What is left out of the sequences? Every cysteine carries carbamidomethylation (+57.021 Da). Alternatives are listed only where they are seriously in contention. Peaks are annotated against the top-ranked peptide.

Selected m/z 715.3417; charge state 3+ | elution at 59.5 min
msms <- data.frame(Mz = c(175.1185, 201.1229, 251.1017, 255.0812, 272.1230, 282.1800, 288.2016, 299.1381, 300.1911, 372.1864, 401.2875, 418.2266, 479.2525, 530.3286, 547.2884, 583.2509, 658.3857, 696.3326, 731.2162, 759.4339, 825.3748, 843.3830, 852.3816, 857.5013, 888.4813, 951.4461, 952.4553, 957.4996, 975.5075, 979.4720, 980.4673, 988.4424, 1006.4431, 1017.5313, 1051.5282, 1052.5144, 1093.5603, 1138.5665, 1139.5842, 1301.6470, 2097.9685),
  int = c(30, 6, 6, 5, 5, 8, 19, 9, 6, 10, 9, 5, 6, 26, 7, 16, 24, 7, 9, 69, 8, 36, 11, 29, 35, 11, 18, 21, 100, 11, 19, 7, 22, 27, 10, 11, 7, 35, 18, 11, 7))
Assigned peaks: 175.1185: y1 +R, 288.2016: y2 +L, 401.2875: y3 +L, 530.3286: y4 +E, 658.3857: y5 +Q, 759.4339: y6 +T, 888.4813: y7 +E, 975.5075: y8 +S, 1138.5665: y9 +Y, 372.1864: b2 +EK(gg), 843.3830: b6, 1006.4431: b7 +Y, 957.4996: y8-H2O, 479.2525: y8-H2O 2+, 583.2509: b4-H2O, 696.3326: b5-H2O, 825.3748: b6-H2O, 988.4424: b7-H2O, 251.1017: int(YS)
Candidate: EK(gg)NDIEYYSETQELLR - 0.99
Molecular formula: C92H142N24O35
Monoisotopic mass: 2143.0069 Da
Mass error: -1.7 ppm
Matched intensity: 66%
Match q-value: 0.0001
Protein's organism: Mus musculus
Observed mass: 2143.003 Da
Order taken from the database: E1-K2, N3-E6

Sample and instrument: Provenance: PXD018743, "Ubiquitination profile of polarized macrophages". The sample was obtained from Mus musculus. Urea lysis, DTT reduction, iodoacetamide alkylation, trypsin digestion, C18 desalting, K-ε-GG antibody enrichment (PTMScan); nanoLC on 30 cm C18 column, Q Exactive Plus data-dependent top 10, positive mode. Conditions of this sample: material: macrophages; treatment: vehicle (PBS); extract: K-ε-GG ubiquitin remnant peptide enrichment. Proteolysis: trypsin. Fragment ions were generated by HCD.